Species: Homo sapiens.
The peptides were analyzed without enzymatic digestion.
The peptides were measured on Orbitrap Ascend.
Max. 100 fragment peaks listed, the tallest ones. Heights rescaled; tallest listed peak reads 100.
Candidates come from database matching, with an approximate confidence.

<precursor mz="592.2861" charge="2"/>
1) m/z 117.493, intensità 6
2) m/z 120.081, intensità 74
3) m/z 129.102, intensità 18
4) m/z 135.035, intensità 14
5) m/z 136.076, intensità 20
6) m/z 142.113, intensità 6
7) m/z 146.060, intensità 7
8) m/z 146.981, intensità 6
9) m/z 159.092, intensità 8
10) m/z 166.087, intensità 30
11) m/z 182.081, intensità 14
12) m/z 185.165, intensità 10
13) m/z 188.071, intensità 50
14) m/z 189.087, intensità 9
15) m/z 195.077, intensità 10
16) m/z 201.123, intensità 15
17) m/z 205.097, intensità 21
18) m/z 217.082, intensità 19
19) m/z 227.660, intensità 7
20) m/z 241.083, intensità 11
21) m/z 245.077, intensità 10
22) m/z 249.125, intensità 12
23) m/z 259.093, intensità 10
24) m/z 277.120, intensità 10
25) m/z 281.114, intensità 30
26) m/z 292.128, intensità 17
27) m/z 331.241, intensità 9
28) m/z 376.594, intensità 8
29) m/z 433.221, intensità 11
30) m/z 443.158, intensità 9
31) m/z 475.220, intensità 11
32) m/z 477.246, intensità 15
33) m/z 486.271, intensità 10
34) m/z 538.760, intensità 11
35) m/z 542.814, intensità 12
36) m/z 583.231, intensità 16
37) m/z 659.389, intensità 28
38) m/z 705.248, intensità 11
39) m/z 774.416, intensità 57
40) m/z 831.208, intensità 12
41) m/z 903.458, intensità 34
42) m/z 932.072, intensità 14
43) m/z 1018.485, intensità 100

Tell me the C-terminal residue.
F, phenylalanine.

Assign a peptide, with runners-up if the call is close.
- FERIIDEDF	99%

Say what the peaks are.
120.081: imm F
166.087: y1
217.082: internal-DE-CO
245.077: internal-DE
249.125: a2
277.120: b2
281.114: y2
433.221: b3
659.389: b5
774.416: b6
903.458: b7
1018.485: b8